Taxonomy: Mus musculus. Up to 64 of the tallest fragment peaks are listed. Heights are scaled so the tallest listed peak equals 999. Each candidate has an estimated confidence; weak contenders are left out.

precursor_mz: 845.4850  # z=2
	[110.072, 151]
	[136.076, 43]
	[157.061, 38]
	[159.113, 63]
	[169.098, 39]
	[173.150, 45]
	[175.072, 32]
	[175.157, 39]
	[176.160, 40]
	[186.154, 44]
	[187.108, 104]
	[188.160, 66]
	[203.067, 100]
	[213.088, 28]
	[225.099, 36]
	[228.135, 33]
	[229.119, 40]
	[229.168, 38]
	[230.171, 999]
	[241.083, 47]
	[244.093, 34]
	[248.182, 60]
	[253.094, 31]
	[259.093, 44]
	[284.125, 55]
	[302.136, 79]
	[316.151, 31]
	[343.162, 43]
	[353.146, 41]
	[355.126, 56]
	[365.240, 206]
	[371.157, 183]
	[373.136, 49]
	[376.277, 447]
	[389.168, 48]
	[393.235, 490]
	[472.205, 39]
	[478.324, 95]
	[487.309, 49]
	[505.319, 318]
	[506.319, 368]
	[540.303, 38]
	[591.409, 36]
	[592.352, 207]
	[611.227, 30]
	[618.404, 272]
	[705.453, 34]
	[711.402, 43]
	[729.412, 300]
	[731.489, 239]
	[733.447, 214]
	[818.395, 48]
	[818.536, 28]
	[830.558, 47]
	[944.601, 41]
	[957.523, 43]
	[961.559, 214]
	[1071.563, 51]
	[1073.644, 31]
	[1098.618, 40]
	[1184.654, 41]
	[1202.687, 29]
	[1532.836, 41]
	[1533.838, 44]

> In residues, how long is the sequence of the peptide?
Residue count: 10.

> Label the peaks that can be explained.
376.28 -> y1 +K(tmt), 505.32 -> y2 +E, 592.35 -> y3 +S, 729.41 -> y4 +H, 957.52 -> y6 +LN(deam), 1071.56 -> y7 +N, 1184.65 -> y8 +L, 393.24 -> b1 +(tmt)-Y, 506.32 -> b2 +L, 733.45 -> b4 +LN, 961.56 -> b6 +LN(deam), 1098.62 -> b7 +H, 487.31 -> y2-H2O, 711.40 -> y4-H2O, 365.24 -> a1, 478.32 -> a2, 591.41 -> a3, 705.45 -> a4, 225.10 -> int(HS), 228.14 -> int(LN), 229.12 -> int(LN(deam)), 253.09 -> int(N(deam)H), 343.16 -> int(NLN(deam)), 110.07 -> imm. H, 136.08 -> imm. Y, 230.17 -> cleaved tag

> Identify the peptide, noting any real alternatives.
(tmt)-YLLNLN(deam)HSEK(tmt)
Confidence: 99%
Competing matches: n/a

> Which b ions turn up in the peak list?
b1, b2, b4, b6 and b7.